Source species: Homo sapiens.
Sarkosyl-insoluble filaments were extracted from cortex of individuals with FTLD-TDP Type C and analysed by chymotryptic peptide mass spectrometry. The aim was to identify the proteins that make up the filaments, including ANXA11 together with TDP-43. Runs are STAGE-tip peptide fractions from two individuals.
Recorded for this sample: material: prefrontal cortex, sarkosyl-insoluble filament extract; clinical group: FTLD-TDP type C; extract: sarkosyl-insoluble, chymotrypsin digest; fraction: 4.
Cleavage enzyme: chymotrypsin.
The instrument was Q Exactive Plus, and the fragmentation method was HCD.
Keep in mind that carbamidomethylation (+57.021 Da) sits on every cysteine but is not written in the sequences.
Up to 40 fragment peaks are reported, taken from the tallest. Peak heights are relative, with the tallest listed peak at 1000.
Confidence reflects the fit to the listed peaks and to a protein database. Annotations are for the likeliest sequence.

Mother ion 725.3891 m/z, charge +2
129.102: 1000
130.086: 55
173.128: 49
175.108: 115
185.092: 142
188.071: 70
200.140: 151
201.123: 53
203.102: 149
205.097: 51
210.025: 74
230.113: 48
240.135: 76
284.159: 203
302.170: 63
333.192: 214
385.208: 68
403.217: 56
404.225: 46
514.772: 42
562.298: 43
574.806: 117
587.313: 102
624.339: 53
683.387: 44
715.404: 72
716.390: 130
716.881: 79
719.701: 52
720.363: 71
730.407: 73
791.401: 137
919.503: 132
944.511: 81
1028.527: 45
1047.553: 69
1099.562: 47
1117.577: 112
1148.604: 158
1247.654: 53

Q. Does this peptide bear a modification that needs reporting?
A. Nope.

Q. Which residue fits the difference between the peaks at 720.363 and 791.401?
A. Gap: 71.038 | Match: alanine (A) | Residue mass: 71.037

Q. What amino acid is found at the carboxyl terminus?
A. W (tryptophan).

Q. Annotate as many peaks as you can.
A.
- y1+ +W, 205.097
- y2+ +K, 333.192
- y3+ +A, 404.225
- y5+ +GT, 562.298
- y7+ +SA, 720.363
- y8+ +A, 791.401
- y9+ +K, 919.503
- y10+ +Q, 1047.553
- y11+ +T, 1148.604
- y11++, 574.806
- y12+ +V, 1247.654
- y12++, 624.339
- b2+ +TT, 203.102
- b3+ +V, 302.170
- b4+ +T, 403.217
- b7+ +QKA, 730.407
- b12+, 1117.577
- b2-H2O+, 185.092
- b3-H2O+, 284.159
- b4-H2O+, 385.208
- b11-H2O+, 1028.527
- b11-H2O++, 514.772
- b12-H2O+, 1099.562
- a2+, 175.108
- precursor-H2O++, 716.390
- precursor-NH3++, 716.881
- internal-TV-CO, 173.128
- internal-KA, 200.140
- internal-TV, 201.123
- internal-TQ, 230.113

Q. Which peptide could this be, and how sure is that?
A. TTVTQKASAGTAKW
Confidence: 99%

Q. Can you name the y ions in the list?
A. y1, y2, y3, y5, y7, y8, y9, y10, y11 and y12.

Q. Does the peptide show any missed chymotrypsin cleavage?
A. The peptide contains none.